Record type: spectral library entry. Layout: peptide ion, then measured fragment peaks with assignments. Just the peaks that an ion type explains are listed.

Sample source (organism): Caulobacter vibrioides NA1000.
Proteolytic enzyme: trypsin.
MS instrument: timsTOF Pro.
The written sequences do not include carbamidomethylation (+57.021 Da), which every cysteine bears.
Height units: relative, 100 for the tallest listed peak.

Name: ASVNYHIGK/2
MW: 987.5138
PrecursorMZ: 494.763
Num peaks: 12
258.148 11 b3
309.173 11 y5++
372.188 6 b4
414.214 8 internal-YHI
454.273 20 y4
514.242 18 internal-VNYH
617.337 43 y5
672.314 32 b6
714.362 19 y6-NH3
731.383 100 y6
830.459 34 y7
917.485 58 y8
Reliability: high, 99%